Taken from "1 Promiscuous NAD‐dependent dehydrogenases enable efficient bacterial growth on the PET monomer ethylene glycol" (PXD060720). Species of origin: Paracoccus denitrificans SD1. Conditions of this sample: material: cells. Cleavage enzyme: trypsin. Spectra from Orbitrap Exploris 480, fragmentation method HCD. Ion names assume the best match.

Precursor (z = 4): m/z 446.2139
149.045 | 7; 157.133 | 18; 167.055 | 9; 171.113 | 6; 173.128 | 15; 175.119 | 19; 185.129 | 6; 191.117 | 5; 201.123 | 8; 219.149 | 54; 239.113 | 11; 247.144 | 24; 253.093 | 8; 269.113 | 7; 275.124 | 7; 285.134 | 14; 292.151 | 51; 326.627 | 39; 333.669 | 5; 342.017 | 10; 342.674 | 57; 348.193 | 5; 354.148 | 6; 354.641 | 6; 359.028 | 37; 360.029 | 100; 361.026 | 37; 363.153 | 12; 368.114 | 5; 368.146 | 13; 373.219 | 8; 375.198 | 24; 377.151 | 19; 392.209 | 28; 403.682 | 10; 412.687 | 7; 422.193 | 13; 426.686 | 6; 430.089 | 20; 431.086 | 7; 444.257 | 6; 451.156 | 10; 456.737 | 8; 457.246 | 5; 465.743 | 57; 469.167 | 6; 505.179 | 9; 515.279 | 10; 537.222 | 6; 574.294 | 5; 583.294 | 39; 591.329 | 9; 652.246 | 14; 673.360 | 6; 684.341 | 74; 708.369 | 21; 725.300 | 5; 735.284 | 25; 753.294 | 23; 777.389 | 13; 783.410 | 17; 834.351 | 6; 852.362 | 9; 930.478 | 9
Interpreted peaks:
175.119,y1 +R
375.198,y3 +AE
583.294,y5 +HA
292.151,y5^2
684.341,y6 +T
342.674,y6^2
783.410,y7 +V
392.209,y7^2
930.478,y8 +F
465.743,y8^2
515.279,y9^2 +V
285.134,b2 +FH
422.193,b3 +H
537.222,b4 +D
269.113,b4^2
652.246,b5 +D
326.627,b5^2
753.294,b6 +T
377.151,b6^2
852.362,b7 +V
426.686,b7^2
333.669,y6-H2O^2
456.737,y8-H2O^2
735.284,b6-H2O
368.146,b6-H2O^2
834.351,b7-H2O
725.300,a6
173.128,TV-CO internal
201.123,TV internal
219.149,VF-CO internal
239.113,TH internal
247.144,VF internal
253.093,HD internal
275.124,HH internal
348.193,TVF internal
469.167,HDDT internal
505.179,HHDD internal
Proposed peptide: FHHDDTVFVTHAAER
Confidence in the match: 99%
Close rivals: n/a
Elemental formula: C79H112N24O24
Monoisotopic mass: 1780.8281 Da
Error: -0.9 ppm
Matched intensity: 66%
Cleavages seen: 11 of 14
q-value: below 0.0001
Organism: Paracoccus denitrificans
Observed mass: 1780.826 Da